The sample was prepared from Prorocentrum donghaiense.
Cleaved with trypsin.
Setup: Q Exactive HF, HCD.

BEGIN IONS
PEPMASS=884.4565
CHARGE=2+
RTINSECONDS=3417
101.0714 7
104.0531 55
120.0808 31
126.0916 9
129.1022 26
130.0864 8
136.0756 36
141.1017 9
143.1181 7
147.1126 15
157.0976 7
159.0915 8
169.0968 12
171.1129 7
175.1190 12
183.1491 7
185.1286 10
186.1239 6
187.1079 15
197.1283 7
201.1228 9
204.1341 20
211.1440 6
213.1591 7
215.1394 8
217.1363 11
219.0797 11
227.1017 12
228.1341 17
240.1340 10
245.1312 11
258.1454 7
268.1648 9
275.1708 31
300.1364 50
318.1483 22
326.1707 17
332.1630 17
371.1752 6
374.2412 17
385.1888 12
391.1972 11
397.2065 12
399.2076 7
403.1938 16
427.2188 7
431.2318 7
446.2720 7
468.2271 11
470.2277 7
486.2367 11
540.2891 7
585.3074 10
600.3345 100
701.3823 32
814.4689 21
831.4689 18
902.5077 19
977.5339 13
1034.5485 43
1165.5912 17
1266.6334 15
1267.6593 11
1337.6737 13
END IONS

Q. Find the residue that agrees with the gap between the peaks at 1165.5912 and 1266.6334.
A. Delta = 101.0422; match: threonine (T) (residue mass 101.0477).

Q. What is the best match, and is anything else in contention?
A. VSMLATMGYITPEVAGK, 99%

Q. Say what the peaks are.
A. y1 (147.1126); y2 (204.1341); y3 (275.1708); y4 (374.2412); y6 (600.3345); y7 (701.3823); y8 (814.4689); y9 (977.5339); y10 (1034.5485); y11 (1165.5912); y12 (1266.6334); y13 (1337.6737); b2 (187.1079); b3 (318.1483); b4 (431.2318); y1-H2O (129.1022); y1-NH3 (130.0864); y2-H2O (186.1239); y3-NH3 (258.1454); b2-H2O (169.0968); b3-H2O (300.1364); b6-H2O (585.3074); int. VA-CO (143.1181); int. VA (171.1129); int. LA (185.1286); int. IT-H2O (197.1283); int. IT (215.1394); int. ML-CO (217.1363); int. SM (219.0797); int. PE (227.1017); int. VAG (228.1341); int. ML (245.1312); int. PEV (326.1707); int. SML (332.1630); int. PEVA (397.2065); int. TPEV (427.2188); Imm-M (104.0531); Imm-Y (136.0756)